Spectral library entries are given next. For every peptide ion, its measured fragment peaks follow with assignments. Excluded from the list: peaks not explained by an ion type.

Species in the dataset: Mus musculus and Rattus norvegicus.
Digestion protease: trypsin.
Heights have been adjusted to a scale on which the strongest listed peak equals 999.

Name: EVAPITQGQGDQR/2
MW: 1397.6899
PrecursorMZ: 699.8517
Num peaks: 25
141.102 48 int. AP-CO
169.098 108 int. AP
175.120 46 y1
183.149 568 int. PI-CO
201.124 444 a2
211.109 114 b2-H2O
211.144 172 int. PI
229.118 296 b2
282.181 59 int. API
300.156 74 b3
303.177 751 y2
312.192 147 int. PIT
475.227 128 y4
541.275 131 y10-H2O^2+
550.280 625 y10^2+
585.797 174 y11^2+
603.283 70 y5
660.305 473 y6
771.343 104 y7-NH3
788.365 308 y7
872.380 57 y8-NH3
889.410 999 y8
1002.487 239 y9
1099.547 769 y10
1170.597 122 y11
P(correct): 99%

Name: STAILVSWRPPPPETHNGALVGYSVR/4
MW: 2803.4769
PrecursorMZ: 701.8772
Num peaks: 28
110.072 526 immonium H
157.133 262 int. AI-CO
161.092 366 a2
171.076 614 b2-H2O
175.120 214 y1
185.128 206 int. AI
189.087 307 b2
227.176 149 int. IL
242.113 999 b3-H2O
260.124 320 b3
298.211 219 int. AIL
345.214 163 a4
373.208 249 b4
581.305 337 y5
586.811 172 y11^2+
637.336 140 y12^2+
680.372 285 y6
773.740 260 y21^3+
774.071 407 y21^3+ isotope
793.458 273 y7
798.906 186 y15^2+
811.433 402 y22^3+
847.436 144 y16^2+
895.964 212 y17^2+
896.463 311 y17^2+ isotope
921.514 567 y9
1035.556 611 y10
1110.561 195 y20^2+
P(correct): 99%

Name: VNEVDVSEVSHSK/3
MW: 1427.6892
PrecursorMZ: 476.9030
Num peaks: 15
102.055 217 immonium E
110.072 277 immonium H
129.102 280 y1-H2O
214.119 277 b2
234.145 129 y2
326.134 248 b3-NH3
343.162 252 b3
371.203 235 y3
458.240 411 y4
557.302 300 y5
686.346 278 y6
773.378 999 y7
872.451 254 y8
987.478 529 y9
1086.548 163 y10
P(correct): 99%

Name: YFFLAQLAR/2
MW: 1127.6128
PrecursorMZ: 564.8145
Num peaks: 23
120.081 630 immonium F
136.076 879 immonium Y
157.134 145 int. LA-CO
175.119 152 y1
185.128 76 int. LA
200.102 51 int. AQ
233.165 95 int. FL-CO
246.156 64 y2
261.160 78 int. FL
267.149 62 int. FF-CO
283.144 908 a2
295.145 55 int. FF
311.139 437 b2
313.187 86 int. LAQ
342.214 41 y3-NH3
359.241 51 y3
458.210 49 b3
487.299 111 y4
558.336 549 y5
671.419 490 y6
801.463 36 y7-NH3
818.487 999 y7
965.561 143 y8
P(correct): 99%

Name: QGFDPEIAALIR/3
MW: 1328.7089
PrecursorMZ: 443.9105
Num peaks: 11
102.055 185 immonium E
120.081 180 immonium F
175.119 342 y1
256.165 172 int. IAA
401.288 250 y3
430.172 249 b4-H2O
448.181 299 b4
472.324 560 y4
543.360 999 y5
656.437 257 y6
674.275 440 b6
P(correct): 99%